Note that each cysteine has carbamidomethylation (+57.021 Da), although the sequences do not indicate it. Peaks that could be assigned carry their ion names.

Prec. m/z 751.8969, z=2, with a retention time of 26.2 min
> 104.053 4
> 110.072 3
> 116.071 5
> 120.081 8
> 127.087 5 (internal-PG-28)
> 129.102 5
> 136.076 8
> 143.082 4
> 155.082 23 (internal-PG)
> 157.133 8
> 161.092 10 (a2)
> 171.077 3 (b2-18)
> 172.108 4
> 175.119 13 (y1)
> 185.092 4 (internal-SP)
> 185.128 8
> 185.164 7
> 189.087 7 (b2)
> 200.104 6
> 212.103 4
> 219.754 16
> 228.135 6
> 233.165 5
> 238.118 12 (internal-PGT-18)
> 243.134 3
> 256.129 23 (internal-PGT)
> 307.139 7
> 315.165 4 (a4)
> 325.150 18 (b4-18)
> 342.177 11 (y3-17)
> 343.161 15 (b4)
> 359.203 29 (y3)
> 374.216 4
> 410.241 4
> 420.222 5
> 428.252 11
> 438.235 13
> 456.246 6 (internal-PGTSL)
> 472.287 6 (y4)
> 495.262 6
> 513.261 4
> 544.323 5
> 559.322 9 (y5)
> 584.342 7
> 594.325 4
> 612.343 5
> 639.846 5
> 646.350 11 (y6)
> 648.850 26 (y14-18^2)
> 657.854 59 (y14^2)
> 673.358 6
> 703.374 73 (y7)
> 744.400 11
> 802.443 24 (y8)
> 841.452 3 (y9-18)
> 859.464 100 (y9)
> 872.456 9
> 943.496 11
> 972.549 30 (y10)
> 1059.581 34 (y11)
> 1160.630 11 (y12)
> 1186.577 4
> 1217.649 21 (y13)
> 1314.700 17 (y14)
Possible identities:
1. TSPGTSLGVGSSLPSR - 0.99
Precursor mass error: +3.7 ppm; Matched intensity: 73%; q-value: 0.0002; Protein match: Mucin, putative (BN1205_024730, B6KJG3); Residues: 101-116; Observed mass: 1501.779 Da; Residues the ladder does not order: T1-S2, P14-S15

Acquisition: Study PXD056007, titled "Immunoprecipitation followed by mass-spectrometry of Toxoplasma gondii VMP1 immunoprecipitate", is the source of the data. organism=Toxoplasma gondii RH. Sample details: strain: RH TIR1; material: tachyzoites grown in human foreskin fibroblasts; genotype: VMP1 auxin-inducible degron, HA-tagged; treatment: no auxin (IAA); time: 48 h post-infection; extract: anti-HA immunoprecipitate. Protein cleavage by trypsin. For these measurements the instrument was Q Exactive HF and fragmentation was done by HCD.